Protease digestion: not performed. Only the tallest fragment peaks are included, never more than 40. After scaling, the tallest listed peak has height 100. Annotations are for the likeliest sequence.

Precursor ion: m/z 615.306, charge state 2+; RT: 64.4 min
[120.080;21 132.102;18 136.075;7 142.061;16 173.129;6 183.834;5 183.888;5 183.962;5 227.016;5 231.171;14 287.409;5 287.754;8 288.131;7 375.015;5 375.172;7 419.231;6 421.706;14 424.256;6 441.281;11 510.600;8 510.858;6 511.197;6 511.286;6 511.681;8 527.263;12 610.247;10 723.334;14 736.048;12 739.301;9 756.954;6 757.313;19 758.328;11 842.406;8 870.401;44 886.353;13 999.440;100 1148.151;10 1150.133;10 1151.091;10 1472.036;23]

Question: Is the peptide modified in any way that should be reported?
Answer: No.

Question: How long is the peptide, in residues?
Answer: Number of residues: 10.

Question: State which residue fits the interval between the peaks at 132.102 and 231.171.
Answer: The gap is 99.069, which matches valine (V), residue mass 99.068.

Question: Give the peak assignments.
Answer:
imm F: 120.080
y1: 132.102
y2: 231.171
b4: 527.263
b6-H2O: 739.301
b6: 757.313
a7: 842.406
b7: 870.401
b8: 999.440

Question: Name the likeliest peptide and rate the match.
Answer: FEIHDDIEVL - high, 99%

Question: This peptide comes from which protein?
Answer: Transcription factor Dp-1 (TFDP1, Q14186), residues 291 to 300; it is shared, with other genes numbering 1.